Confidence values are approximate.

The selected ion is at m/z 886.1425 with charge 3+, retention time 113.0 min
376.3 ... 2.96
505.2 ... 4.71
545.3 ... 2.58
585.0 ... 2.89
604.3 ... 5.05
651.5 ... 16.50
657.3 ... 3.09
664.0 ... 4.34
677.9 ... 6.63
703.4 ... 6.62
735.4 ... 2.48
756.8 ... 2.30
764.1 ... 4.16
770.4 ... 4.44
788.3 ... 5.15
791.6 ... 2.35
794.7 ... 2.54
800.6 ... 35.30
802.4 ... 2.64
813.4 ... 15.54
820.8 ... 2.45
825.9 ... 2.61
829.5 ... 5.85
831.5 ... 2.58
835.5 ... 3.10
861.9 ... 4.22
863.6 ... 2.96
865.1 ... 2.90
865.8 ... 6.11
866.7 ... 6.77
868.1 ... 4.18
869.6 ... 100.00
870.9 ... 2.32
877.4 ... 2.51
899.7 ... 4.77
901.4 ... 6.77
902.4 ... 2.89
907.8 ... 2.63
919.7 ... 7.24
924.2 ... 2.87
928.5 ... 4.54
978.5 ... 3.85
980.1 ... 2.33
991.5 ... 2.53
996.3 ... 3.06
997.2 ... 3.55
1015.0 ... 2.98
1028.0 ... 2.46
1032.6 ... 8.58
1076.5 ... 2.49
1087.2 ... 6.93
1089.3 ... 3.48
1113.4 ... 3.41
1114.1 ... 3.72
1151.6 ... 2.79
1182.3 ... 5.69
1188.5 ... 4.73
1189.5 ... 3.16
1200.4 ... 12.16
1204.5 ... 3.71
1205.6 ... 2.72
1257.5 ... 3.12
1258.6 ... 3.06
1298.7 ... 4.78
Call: [TMT6plex]-ISSSLAIMGVS[Phospho]PPMSSVVVEK[TMT6plex]
Assignment confidence: 95%
Alternatives: none found
Formula: C108[13C]8H201N24[15N]2O37PS2
Calculated monoisotopic mass: 2655.4034 Da
Precursor error: +0.9 ppm
Explained intensity: 48%
Backbone bonds with an ion: 9 of 20
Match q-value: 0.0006
Measured neutral mass: 2655.406 Da
Annotation: 376.3 -> y1, 505.2 -> y2, 703.4 -> y4, 802.4 -> y5, 1204.5 -> y9, 651.5 -> y10^2, 813.4 -> y13^2, 1114.1 -> y19^2, 901.4 -> b7, 1032.6 -> b8, 829.5 -> y14-H3PO4^2, 869.6 -> y14-H2O^2, 770.4 -> b6-H2O, 677.9 -> b12-H3PO4^2, 835.5 -> b15-H3PO4^2, 902.4 -> b7 M+1, 1205.6 -> y9 M+1

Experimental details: Sample origin: Homo sapiens. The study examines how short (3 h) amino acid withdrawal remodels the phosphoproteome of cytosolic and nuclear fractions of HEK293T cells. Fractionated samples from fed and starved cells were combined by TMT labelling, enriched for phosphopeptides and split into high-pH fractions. Enzyme used for proteolysis: trypsin. Fragment spectra were generated by CID and measured on Orbitrap Fusion Lumos. Fragment tolerance: 0.5 m/z.